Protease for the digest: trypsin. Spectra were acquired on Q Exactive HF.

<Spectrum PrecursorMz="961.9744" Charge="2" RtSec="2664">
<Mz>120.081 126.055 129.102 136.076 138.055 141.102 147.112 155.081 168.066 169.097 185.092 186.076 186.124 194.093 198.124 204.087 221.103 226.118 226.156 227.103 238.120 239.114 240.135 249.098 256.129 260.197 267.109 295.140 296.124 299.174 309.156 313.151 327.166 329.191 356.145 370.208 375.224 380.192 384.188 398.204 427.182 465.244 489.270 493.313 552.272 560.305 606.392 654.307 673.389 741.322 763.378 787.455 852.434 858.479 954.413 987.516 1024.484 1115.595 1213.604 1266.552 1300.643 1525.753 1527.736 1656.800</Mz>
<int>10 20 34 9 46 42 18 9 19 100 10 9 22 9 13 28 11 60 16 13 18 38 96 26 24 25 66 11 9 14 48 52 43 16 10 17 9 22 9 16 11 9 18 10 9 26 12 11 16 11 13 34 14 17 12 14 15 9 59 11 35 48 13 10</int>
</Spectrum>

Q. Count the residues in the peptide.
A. 19 residues.

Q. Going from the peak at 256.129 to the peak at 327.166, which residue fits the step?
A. Between the peaks lies a gap of 71.037, matching alanine (A), for which the residue mass is 71.037.

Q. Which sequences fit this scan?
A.
1. SAPAAPQSPEEANLANDLK [high, 99%]

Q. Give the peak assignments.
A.
- y1-H2O, 129.10
- y1, 147.11
- b3-H2O, 238.12
- internal-APA, 240.14
- b3, 256.13
- y2, 260.20
- internal-PQS-H2O, 295.14
- a4, 299.17
- b4-H2O, 309.16
- internal-PQS, 313.15
- b4, 327.17
- internal-PEE, 356.15
- a5, 370.21
- y3, 375.22
- b5-H2O, 380.19
- internal-APQS, 384.19
- b5, 398.20
- internal-PEEA, 427.18
- internal-PAAPQ, 465.24
- y4, 489.27
- y5, 560.31
- internal-PEEANL, 654.31
- y6, 673.39
- y14²⁺, 763.38
- y8, 858.48
- y9, 987.52
- y11, 1213.60
- y12, 1300.64
- y14, 1525.75

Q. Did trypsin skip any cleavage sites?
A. There are none.

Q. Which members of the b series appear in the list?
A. b3, b4 and b5.

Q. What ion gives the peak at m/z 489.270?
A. The signal at m/z 489.270 is annotated y4: the last 4 residues (NDLK), charge 1+.

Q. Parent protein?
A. ATP synthase subunit H, mitochondrial (ALT_1722, A0AAN4T7W2, Aspergillus lentulus), residues 69 to 87 (other genes whose proteins hold it: 2).